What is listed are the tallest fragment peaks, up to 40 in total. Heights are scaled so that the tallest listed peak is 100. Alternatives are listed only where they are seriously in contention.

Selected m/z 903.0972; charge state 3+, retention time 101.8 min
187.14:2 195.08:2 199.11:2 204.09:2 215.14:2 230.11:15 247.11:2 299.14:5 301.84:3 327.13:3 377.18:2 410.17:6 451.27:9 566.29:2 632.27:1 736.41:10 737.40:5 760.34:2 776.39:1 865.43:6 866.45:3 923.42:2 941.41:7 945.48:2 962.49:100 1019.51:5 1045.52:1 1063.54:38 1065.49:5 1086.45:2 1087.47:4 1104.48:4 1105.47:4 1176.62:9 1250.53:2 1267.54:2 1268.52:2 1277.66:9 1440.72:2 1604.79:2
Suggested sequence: TQFSWQYYYYTLTPEGLDYLR
Estimated confidence: 99%
Mods: none; Monoisotopic mass: 2706.2642 Da; Mass error: +2.0 ppm; Intensity explained: 86%; Protein match: Plectin/eS10 N-terminal domain-containing protein (SMACR_06733, A0A8S8ZTD6); Residues: 99-119; Precursor neutral mass: 2706.270 Da; Stretches of unproven order: T1-Q2, S4-Y7, G16-L17, Y19-R21
Fragment assignments: 962.49: y8 | 1063.54: y9 | 230.11: b2 | 736.41: y6 | 451.27: y3 | 1176.62: y10 | 1277.66: y11 | 941.41: b7 | 865.43: y7 | 299.14: int. YY-28 | 1104.48: b8 | 1087.47: b8-17 | 327.13: int. YY | 199.11: int. TP | 1267.54: b9 | 1440.72: y12 | 945.48: y8-17 | 923.42: b7-18 | 1250.53: b9-17 | 187.14: int. TL-28 | 566.29: y4 | 760.34: b6-18 | 215.14: int. TL | 377.18: b3 | 1086.45: b8-18 | 632.27: b5-18 | 1045.52: y9-18

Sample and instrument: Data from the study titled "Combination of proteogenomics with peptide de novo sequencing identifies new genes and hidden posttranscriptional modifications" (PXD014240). The specimen is from Sordaria macrospora. Recorded for this sample: strain: R19027 (wild type); genotype: wild type; genome: PRJNA391581; material: mycelium; time: 7 days; medium: BMM liquid medium; method: trypsin digestion, pH 8. Enzyme: trypsin.